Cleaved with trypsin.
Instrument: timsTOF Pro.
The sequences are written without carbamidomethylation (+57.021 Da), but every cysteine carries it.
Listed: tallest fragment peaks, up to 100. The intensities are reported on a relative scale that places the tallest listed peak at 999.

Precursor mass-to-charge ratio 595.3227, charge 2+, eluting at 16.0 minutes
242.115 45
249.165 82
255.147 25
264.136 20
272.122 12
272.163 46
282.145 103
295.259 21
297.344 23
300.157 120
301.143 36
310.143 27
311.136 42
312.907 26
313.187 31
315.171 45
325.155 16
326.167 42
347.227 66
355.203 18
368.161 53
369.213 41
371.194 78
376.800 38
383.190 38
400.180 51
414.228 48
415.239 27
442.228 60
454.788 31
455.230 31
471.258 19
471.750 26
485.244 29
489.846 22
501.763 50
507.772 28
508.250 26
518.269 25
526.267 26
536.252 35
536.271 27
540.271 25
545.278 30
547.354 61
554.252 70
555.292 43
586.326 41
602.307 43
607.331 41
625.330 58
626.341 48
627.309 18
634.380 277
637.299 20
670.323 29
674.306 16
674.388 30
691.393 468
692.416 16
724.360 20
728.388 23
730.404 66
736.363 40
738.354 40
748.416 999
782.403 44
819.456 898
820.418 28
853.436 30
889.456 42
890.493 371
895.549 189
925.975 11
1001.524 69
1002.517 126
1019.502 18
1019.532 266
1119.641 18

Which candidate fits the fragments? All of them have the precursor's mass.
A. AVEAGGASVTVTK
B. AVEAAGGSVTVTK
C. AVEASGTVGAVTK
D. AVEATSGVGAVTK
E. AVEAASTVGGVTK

AVEAAGGSVTVTK, listed as B. The number of matched b and y ions is 9 for A, 11 for B, 6 for C, 6 for D and 8 for E.

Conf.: 0.99
Peak labels:
748.416 y8
819.456 y9
691.393 y7
890.493 y10
634.380 y6
1019.532 y11
1002.517 y11-17
300.157 b3
282.145 b3-18
371.194 b4
1001.524 y11-18
730.404 y8-18
347.227 y3
547.354 y5
442.228 b5
501.763 y11-17^2
272.163 a3
586.326 parent-18^2
724.360 b9-18
272.122 EAA internal